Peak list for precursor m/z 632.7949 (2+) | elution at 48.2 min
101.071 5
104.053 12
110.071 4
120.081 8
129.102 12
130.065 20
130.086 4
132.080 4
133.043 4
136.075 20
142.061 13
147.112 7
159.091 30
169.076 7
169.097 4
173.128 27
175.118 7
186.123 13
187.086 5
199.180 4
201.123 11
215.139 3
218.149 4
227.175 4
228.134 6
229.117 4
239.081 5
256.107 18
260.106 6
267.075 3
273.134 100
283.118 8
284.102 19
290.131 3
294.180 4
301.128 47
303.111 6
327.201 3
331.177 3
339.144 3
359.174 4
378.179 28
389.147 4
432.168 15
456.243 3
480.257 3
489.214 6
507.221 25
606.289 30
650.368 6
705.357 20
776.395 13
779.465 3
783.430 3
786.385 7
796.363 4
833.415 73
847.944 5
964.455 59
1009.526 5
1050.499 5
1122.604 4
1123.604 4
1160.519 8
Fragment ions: 147.112 = y1 +K; 218.149 = y2 +A; 378.179 = y3 +C[Carbamidomethyl]; 507.221 = y4 +E; 606.289 = y5 +V; 705.357 = y6 +V; 776.395 = y7 +A; 833.415 = y8 +G; 964.455 = y9 +M; 301.128 = b2 +NW; 432.168 = b3 +M; 129.102 = y1-H2O; 130.086 = y1-NH3; 201.123 = y2-NH3; 489.214 = y4-H2O; 283.118 = b2-H2O; 284.102 = b2-NH3; 273.134 = a2; 228.134 = GAV internal; 229.117 = VE internal; 260.106 = MGA internal; 327.201 = GAVV internal; 359.174 = MGAV internal; 389.147 = VEC[Carbamidomethyl] internal; 104.053 = imm. M; 133.043 = imm. C(cam); 159.091 = imm. W
Interpretation: NWMGAVVEC[Carbamidomethyl]AK
Confidence in the match: almost certain
Monoisotopic mass: 1263.5740 Da
Mass error: +1.0 ppm
Intensity explained: 69%
Backbone bonds with an ion: 9 of 10
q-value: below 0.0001
Protein: Nascent polypeptide-associated complex subunit alpha, muscle-specific form-like isoform X1 (LOC116289450, A0A6P8H9N4)
Neutral mass: 1263.575 Da
Order taken from the database: N1-W2

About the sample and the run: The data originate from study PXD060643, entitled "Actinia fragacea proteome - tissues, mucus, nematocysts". This one is from Actinia fragacea. Experimental condition: material: nematocysts; extract: SDT buffer protein extract, trypsin digest. The digesting enzyme was trypsin. The measurements were made on Q Exactive HF.